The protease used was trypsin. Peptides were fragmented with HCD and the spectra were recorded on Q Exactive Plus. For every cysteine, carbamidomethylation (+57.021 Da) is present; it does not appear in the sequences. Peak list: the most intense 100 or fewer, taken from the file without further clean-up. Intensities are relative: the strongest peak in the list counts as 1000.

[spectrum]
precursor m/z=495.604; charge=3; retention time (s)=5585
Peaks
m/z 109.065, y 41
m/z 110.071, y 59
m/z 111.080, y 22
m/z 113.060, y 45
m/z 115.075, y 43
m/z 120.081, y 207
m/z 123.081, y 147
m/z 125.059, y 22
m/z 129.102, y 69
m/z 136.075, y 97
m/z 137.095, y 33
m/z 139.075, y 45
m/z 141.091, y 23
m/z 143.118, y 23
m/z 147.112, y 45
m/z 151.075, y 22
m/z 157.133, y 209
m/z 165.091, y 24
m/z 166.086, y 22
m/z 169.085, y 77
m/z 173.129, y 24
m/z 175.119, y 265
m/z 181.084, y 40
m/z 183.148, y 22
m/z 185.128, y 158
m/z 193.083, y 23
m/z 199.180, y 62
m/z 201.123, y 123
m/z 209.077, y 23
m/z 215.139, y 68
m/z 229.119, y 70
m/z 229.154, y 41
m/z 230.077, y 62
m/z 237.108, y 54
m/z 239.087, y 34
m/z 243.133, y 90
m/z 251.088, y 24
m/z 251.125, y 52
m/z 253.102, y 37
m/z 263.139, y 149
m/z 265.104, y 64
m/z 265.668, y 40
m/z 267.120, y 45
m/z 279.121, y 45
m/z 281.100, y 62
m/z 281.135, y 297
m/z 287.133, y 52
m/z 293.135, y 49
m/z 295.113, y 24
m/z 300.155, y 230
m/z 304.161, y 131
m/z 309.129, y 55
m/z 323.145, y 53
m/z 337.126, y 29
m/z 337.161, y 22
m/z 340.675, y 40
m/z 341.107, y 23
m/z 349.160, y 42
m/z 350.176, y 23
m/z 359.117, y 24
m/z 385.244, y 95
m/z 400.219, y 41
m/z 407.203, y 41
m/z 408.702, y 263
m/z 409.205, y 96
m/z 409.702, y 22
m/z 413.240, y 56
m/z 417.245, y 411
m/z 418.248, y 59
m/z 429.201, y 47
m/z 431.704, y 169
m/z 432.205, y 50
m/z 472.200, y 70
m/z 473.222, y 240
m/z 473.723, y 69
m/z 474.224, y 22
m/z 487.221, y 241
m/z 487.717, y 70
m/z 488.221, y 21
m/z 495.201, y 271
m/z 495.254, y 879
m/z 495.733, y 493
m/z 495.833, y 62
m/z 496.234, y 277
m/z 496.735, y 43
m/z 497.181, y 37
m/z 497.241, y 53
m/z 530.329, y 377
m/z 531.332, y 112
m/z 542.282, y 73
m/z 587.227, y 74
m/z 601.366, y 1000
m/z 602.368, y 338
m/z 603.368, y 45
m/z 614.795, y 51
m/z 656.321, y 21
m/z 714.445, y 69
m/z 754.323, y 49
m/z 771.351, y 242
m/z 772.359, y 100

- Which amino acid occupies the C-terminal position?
  Arginine, symbol R.

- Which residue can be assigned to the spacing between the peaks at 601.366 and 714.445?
  gap=113.079; residue=leucine or isoleucine (L/I); residue mass=113.084

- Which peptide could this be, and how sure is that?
  LADLENDIAILER [high]

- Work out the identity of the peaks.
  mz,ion
157.133,a2+
175.119,y1+
185.128,b2+
201.123,int(DL-CO)
215.139,int(LE-CO)
229.119,int(DL)
230.077,int(ND)
243.133,int(LE)
265.668,y4++
287.133,y2-NH3+
300.155,b3+
304.161,y2+
341.107,int(END-H2O)
359.117,int(END)
385.244,a4+
400.219,y3-NH3+
413.240,b4+
417.245,y3+
418.248,y3+ isotope
429.201,int(ADLE)
472.200,int(DLEN)
530.329,y4+
531.332,y4+ isotope
542.282,b5+
601.366,y5+
602.368,y5+ isotope
603.368,y5+ 2nd isotope
656.321,b6+
714.445,y6+
754.323,b7-NH3+
771.351,b7+
772.359,b7+ isotope